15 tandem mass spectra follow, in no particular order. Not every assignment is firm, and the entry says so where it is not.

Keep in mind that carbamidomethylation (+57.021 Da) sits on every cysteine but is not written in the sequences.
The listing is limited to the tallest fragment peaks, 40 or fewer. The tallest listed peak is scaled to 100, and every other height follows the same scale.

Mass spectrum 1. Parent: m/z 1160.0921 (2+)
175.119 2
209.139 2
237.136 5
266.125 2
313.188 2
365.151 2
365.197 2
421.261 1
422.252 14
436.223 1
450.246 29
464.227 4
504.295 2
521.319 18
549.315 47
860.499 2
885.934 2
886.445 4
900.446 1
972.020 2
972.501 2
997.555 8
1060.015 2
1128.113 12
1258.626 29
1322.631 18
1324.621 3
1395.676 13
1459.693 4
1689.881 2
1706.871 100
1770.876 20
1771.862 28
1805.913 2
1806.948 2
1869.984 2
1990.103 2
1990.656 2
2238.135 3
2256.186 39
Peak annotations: y(1) 175.119; y(12) 1322.631; y(13) 1459.693; y(16) 1770.876; y(16)²⁺ 885.934; b(3) 313.188; b(4) 450.246; b(5) 549.315; b(8) 860.499; b(9) 997.555; y(12)-CH4SO 1258.626; y(16)-CH4SO 1706.871; a(4) 422.252; a(5) 521.319; internal QHV 365.197
Hits:
- LAQHVPTLHPTSEELSIGSM[Oxidation]R, 90%
Backbone bonds with an ion: 6 of 20 | From protein: small monomeric GTPase (LOC118268202, A0A2H1WAN2)

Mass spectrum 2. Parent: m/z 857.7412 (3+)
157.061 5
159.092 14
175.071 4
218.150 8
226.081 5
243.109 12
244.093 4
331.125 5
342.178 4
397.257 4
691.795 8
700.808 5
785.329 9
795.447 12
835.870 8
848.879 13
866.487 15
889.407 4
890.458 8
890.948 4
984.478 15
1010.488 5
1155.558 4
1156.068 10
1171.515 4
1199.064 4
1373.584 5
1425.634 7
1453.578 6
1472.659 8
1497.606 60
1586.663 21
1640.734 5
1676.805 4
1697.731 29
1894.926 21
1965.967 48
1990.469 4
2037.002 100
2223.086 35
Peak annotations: y(3) 397.257; y(7) 795.447; y(8) 866.487; y(15)²⁺ 890.458; y(16) 1894.926; y(17) 1965.967; y(18) 2037.002; y(19) 2223.086; y(20)²⁺ 1155.558; y(21)²⁺ 1199.064; b(2) 175.071; y(18)-NH3²⁺ 1010.488; b(2)-H2O 157.061; b(3)-H2O 244.093; b(4)-H2O 331.125; immonium W 159.092; y(20)²⁺+i 1156.068
Hits:
- SSSSWAADEEREEQLAAQQAHIK, 90%
Backbone bonds with an ion: 10 of 22 | From protein: WD repeat-containing protein 7 isoform X1 (LOC113504196, A0A7E5WN36)

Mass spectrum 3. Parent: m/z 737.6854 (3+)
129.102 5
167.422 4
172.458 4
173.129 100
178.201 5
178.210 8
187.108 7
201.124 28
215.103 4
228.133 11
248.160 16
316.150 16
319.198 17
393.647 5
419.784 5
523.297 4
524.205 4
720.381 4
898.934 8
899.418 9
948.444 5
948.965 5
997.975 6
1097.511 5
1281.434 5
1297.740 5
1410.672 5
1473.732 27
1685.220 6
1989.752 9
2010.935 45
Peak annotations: y(2) 248.160; y(3) 319.198; y(9) 1097.511; y(12) 1410.672; y(16)²⁺ 898.934; y(17)²⁺ 948.444; y(18) 2010.935; b(2) 201.124; b(3) 316.150; y(1)-H2O 129.102; a(2) 173.129; internal DV-CO 187.108; internal DV 215.103
Hits:
- SIDVNANSANKDEYEEIATK, 90%
Backbone bonds with an ion: 7 of 19 | From protein: C-type lectin domain-containing protein 180-like isoform X1 (LOC113494897, A0A7E5VLP3)

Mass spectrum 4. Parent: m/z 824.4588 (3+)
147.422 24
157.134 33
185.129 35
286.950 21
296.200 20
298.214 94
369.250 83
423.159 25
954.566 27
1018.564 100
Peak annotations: y(9) 1018.564; b(2) 185.129; b(3) 298.214; b(4) 369.250; y(9)-CH4SO 954.566; a(2) 157.134
Hits:
- AIIAIITNPVNSM[Oxidation]VPIASEVM[Oxidation]KK, 60%
- something else, 40%

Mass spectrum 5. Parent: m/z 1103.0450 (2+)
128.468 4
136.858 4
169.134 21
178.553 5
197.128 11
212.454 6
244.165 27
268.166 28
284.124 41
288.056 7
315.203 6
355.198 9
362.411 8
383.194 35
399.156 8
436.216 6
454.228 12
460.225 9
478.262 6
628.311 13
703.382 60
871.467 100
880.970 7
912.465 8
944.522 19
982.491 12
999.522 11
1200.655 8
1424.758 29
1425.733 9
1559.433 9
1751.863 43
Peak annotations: y(2) 244.165; y(3) 315.203; y(4) 478.262; y(6) 703.382; y(8) 871.467; y(9) 999.522; y(14) 1424.758; y(17) 1751.863; b(3) 284.124; b(4) 383.194; b(5) 454.228; y(9)-NH3 982.491; b(5)-H2O 436.216; a(4) 355.198; internal PV-CO 169.134; internal PV 197.128; internal APV 268.166; internal PAPQYA 628.311
Hits:
- DAPVAPDDGPASLQPAPQYAPK, 90%
Backbone bonds with an ion: 10 of 21 | From protein: RalBP1-associated Eps domain-containing protein 1 (LOC113508968, A0A7E5X5G3)

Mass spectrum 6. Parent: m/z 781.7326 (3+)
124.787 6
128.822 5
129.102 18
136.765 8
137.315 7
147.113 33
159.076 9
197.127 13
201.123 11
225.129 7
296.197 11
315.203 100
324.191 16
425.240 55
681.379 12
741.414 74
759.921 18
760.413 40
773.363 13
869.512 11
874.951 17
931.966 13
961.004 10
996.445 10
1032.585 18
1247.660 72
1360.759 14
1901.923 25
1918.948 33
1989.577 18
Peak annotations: y(1) 147.113; y(3) 315.203; y(7) 741.414; y(8) 869.512; y(9) 1032.585; y(11) 1247.660; y(12) 1360.759; y(14)²⁺ 759.921; y(18) 1918.948; b(3) 324.191; b(4) 425.240; y(1)-H2O 129.102; y(2)-NH3 201.123; y(18)-NH3 1901.923; a(2) 197.127; a(3) 296.197; internal TG 159.076
Hits:
- [Gln->pyro-Glu]-QLVTGNNDGTLSQYKPDLTPAK, 90%
Backbone bonds with an ion: 10 of 21 | From protein: Nuclear pore complex protein Nup214 (LOC113491935, A0A7E5V9H4)

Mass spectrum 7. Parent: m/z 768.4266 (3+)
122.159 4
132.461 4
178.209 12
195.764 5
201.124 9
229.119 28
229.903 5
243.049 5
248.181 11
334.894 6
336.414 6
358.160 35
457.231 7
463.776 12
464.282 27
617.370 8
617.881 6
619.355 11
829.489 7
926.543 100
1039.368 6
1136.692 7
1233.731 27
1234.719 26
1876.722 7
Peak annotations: y(5) 619.355; y(7) 829.489; y(8) 926.543; y(8)²⁺ 463.776; y(10) 1136.692; y(11) 1233.731; y(11)²⁺ 617.370; b(2) 229.119; b(3) 358.160; b(4) 457.231; a(2) 201.124
Hits:
- DLEVLPSTSQPPIPPIPSLFR, 90%
Backbone bonds with an ion: 8 of 20

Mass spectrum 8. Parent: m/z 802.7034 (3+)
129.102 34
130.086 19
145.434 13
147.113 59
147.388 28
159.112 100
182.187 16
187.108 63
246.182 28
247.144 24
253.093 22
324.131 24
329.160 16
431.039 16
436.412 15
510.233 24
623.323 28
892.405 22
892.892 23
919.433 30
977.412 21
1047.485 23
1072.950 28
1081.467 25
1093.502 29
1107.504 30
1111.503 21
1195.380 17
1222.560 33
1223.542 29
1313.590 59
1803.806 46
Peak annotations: y(1) 147.113; y(2) 246.182; y(9) 1093.502; y(10) 1222.560; y(15)²⁺ 892.405; b(2) 187.108; b(5) 510.233; b(6) 623.323; b(10) 1047.485; b(12) 1313.590; y(1)-H2O 129.102; y(1)-NH3 130.086; y(8)-NH3 977.412; b(16)-H2O²⁺ 892.892; a(2) 159.112; internal DH 253.093; internal ADH 324.131
Hits:
- SVADHLGTEHHEVQFDENDVK, 90%
Backbone bonds with an ion: 8 of 20 | From protein: Asparagine synthetase [glutamine-hydrolyzing] (LOC113495260, A0A7E5VN03)

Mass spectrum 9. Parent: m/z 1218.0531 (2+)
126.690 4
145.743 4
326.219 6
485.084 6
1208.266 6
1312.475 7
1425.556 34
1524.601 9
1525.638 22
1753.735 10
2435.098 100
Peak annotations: y(10) 1312.475; y(11) 1425.556; y(12) 1524.601; prec 2435.098
Hits:
- KVSPDGVDIVLDCLCGEECNR, 60%
- something else, 40%

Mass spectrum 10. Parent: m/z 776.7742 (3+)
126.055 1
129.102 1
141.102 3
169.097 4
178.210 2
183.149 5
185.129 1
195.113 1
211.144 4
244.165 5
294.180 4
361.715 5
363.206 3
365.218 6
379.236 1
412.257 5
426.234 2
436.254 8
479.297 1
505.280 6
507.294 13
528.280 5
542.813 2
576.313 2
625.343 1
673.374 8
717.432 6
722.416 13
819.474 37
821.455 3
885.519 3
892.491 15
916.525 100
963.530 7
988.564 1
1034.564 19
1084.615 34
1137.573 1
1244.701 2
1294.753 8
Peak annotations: y(2) 244.165; y(4) 412.257; y(8) 722.416; y(8)²⁺ 361.715; y(9) 819.474; y(10) 916.525; y(12) 1084.615; y(12)²⁺ 542.813; y(14) 1294.753; b(2) 185.129; b(6) 528.280; b(9) 821.455; b(10) 892.491; b(11) 963.530; b(12) 1034.564; b(14) 1244.701; y(1)-H2O 129.102; internal AP-CO 141.102; internal AP 169.097; internal PL-CO 183.149; internal PP 195.113; internal PL 211.144; internal PPV 294.180; internal PAPP 363.206; internal PPVA 365.218; internal APLP 379.236; internal PPVAA 436.254; internal PPPAAA 505.280; internal PPVAAA 507.294
Hits:
- LAASGQPPVAAAPLPAPPPAAAPAPK, 90%
Backbone bonds with an ion: 12 of 25 | From protein: UBX domain-containing protein 1 (LOC113497282, A0A7E5VWT0)

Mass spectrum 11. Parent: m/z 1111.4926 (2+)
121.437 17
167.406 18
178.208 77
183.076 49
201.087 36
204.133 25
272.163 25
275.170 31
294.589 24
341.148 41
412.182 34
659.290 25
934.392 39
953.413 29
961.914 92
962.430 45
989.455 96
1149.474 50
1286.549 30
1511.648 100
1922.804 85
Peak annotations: y(2) 204.133; y(3) 275.170; y(10) 989.455; y(11) 1149.474; y(12) 1286.549; y(14) 1511.648; y(18) 1922.804; y(18)²⁺ 961.914; b(2) 201.087; y(18)-NH3²⁺ 953.413; b(2)-H2O 183.076; a(3) 272.163; internal PENA 412.182
Hits:
- [Acetyl]-SAVPENAPQHCPGTQSEDAGK, 90%
Backbone bonds with an ion: 8 of 20 | From protein: Cytosolic Fe-S cluster assembly factor NUBP1 homolog (LOC113498104, A0A7E5VZS9)

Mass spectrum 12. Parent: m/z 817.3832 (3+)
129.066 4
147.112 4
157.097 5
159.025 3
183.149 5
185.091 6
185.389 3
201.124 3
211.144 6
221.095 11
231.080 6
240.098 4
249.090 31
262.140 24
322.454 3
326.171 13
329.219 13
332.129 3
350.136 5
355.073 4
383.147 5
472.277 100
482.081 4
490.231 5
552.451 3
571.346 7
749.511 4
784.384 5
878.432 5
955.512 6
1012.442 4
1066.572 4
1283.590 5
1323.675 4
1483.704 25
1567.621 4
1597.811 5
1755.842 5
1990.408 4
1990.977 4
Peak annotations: y(1) 147.112; y(2) 262.140; y(4) 472.277; y(5) 571.346; y(9) 1066.572; y(11) 1323.675; y(12) 1483.704; b(2) 249.090; b(3) 350.136; b(2)-CH4SO 185.091; b(2)-H2O 231.080; b(3)-H2O 332.129; a(2) 221.095; internal AG 129.066; internal PL-CO 183.149; internal PL 211.144; internal PLD 326.171; internal NHM 383.147
Hits:
- M[Oxidation]TTSTSAGTICEQLNHMVPLDK, 90%
Backbone bonds with an ion: 9 of 21 | From protein: Lambda-crystallin homolog (LOC113502390, A0A7E5WGB0)

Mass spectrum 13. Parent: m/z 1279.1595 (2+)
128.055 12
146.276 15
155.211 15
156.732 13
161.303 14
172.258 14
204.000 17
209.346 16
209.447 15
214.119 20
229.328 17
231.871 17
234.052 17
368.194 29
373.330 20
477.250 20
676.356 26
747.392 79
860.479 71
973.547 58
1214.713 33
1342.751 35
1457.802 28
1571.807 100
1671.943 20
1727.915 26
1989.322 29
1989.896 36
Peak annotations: y(6) 676.356; y(7) 747.392; y(8) 860.479; y(9) 973.547; y(12) 1214.713; y(14) 1342.751; y(15) 1457.802; y(16) 1571.807; y(18) 1727.915; b(3) 214.119
Hits:
- GGVVTAGNSSGVNDGAGAIILATEEAVK, 90%
Backbone bonds with an ion: 10 of 27 | From protein: 3-ketoacyl-CoA thiolase, mitochondrial-like (LOC113502219, A0A7E5WH75)

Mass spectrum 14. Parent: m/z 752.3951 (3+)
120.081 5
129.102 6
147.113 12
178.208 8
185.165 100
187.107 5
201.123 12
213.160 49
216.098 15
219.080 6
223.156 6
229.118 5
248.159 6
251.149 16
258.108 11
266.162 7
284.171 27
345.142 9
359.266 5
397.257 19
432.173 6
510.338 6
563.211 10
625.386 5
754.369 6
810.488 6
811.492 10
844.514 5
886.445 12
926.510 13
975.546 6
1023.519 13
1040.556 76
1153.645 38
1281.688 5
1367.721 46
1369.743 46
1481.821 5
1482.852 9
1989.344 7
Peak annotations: y(1) 147.113; y(2) 284.171; y(3) 397.257; y(4) 510.338; y(7) 810.488; y(12) 1367.721; b(2) 213.160; y(1)-H2O 129.102; y(2)-H2O 266.162; a(2) 185.165; internal SV 187.107; internal IS 201.123; internal SQ 216.098; internal MS 219.080; internal LH-CO 223.156; internal LH 251.149; internal QE 258.108; internal SQE 345.142; internal SSQE 432.173
Hits:
- LVMSSQEISQLNDSVNILHK, 90%
Backbone bonds with an ion: 7 of 19 | From protein: Protein lava lamp-like (LOC113508037, A0A7E5X0V2)

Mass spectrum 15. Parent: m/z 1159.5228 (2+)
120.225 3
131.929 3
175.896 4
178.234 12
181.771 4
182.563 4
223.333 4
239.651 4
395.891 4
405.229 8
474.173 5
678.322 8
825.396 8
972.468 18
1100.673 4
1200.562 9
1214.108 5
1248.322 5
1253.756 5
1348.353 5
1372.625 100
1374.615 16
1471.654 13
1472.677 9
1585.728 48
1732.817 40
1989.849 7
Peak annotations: y(3) 405.229; y(6) 678.322; y(7) 825.396; y(8) 972.468; y(10) 1200.562; y(12) 1372.625; y(14) 1585.728; y(15) 1732.817
Hits:
- GDNADLFNVGDEVFFTGDVMR, 90%
Backbone bonds with an ion: 8 of 20 | From protein: Uncharacterized protein LOC113492085 (LOC113492085, A0A7E5VA75)

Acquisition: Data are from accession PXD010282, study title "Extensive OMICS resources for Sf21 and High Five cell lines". Organisms in this study: Spodoptera frugiperda and Trichoplusia ni. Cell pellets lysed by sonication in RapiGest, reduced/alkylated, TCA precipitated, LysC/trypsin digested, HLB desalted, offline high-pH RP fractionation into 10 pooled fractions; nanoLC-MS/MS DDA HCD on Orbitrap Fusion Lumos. The peptides come from proteins digested with trypsin. Fragment m/z values are singly charged equivalents where a charge could be assigned, and as recorded otherwise.